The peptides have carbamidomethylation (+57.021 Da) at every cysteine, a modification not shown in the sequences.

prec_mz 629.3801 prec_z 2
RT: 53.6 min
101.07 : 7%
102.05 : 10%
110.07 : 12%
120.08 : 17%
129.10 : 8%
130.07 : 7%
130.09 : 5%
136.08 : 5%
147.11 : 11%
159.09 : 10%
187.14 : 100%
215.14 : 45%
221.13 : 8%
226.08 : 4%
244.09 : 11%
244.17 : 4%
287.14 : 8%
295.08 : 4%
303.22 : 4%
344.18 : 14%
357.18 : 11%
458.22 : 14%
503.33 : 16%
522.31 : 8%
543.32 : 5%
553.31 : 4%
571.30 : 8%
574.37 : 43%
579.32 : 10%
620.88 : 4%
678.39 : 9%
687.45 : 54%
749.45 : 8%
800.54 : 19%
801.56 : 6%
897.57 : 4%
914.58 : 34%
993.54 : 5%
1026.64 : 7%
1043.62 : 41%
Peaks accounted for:
y1	147.11
y2	303.22
y4	503.33
y5	574.37
y6	687.45
y7	800.54
y8	914.58
y9	1043.62
y9²⁺	522.31
b2	215.14
b3	344.18
b4	458.22
b5	571.30
y1-H2O	129.10
y1-NH3	130.09
a2	187.14
int EN	244.09
int LEN	357.18
Imm-E	102.05
Hits:
#1 TLENLLASIRK, high
Molecular formula: C55H100N16O17
Matched intensity: 76%
Protein match: Coiled-coil and C2 domain-containing protein 1A (CC2D1A, Q6P1N0)
Residues whose order the peaks leave open: T1-L2, S8-I9

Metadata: The biological material was derived from Homo sapiens. The proteins were cleaved with trypsin. Method used for fragmentation: HCD.